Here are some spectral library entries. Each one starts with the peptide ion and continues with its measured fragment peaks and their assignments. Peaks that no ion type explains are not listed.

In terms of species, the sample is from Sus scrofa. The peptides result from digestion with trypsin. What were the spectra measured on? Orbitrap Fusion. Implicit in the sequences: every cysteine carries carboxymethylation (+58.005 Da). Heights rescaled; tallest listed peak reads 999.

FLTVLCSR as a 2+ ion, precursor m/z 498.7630
120.080	523	F immonium
173.128	91	int(TV-CO)
175.118	62	y1
183.112	22	int(TV-H2O)
187.143	27	int(LT-CO)
201.123	216	int(TV)
215.139	53	int(LT)
233.164	565	a2
261.159	179	b2
344.196	76	b3-H2O
362.207	73	b3
416.223	109	y7-H2O 2+
423.166	116	y3
489.757	80	precursor-H2O 2+
519.228	31	y4-NH3
536.250	405	y4
635.318	272	y5
736.366	999	y6
849.454	52	y7
Chance of being right: 99%

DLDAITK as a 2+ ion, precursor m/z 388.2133
86.096	109	L/I immonium
129.102	90	y1-H2O
130.086	999	y1-NH3
147.113	72	y1
157.134	24	int(AI-CO)
159.076	15	int(DA-CO)
185.129	12	int(AI)
187.071	27	int(DA)
187.144	105	int(IT-CO)
197.128	14	int(IT-H2O)
201.123	131	a2
215.139	32	int(IT)
229.118	25	b2
230.150	41	y2-H2O
248.161	198	y2
286.176	18	int(AIT)
300.156	29	int(LDA)
344.146	30	b3
361.245	44	y3
401.204	28	int(DAIT)
415.183	12	b4
432.282	90	y4
529.297	14	y5-H2O
547.309	122	y5
Chance of being right: 95%

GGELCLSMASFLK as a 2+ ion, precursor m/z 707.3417
129.102	131	y1-H2O
130.086	50	y1-NH3
147.112	110	y1
215.138	81	int(EL-CO)
243.133	64	int(EL)
244.093	390	b3
247.112	81	int(LC-CO)
260.197	78	y2
275.106	90	int(LC)
329.182	74	a4
357.179	112	b4
407.266	59	y3
494.299	175	y4
518.189	58	b5
565.337	117	y5
696.375	172	y6
783.407	732	y7
896.492	596	y8
1057.509	999	y9
1152.568	49	y10-H2O
1170.590	178	y10
Chance of being right: 99%

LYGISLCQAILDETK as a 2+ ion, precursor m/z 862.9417
143.117	95	int(GI-CO)
147.112	41	y1
171.113	37	int(GI)
248.161	68	y2
249.160	461	a2
277.155	246	b2
334.177	610	b3
359.192	42	y3-H2O
371.230	33	int(GISL)
377.205	35	y3
419.266	206	a4
421.210	44	int(YGIS)
447.259	43	b4
492.229	125	y4
516.281	61	b5-H2O
534.290	71	b5
605.316	252	y5
718.400	146	y6
789.440	169	y7
806.406	38	y14 2+
900.465	67	y8-NH3
917.493	144	y8
1007.474	47	b9
1078.512	569	y9
1191.594	293	y10
1278.627	999	y11
1391.732	73	y12
1448.733	433	y13
Chance of being right: 99%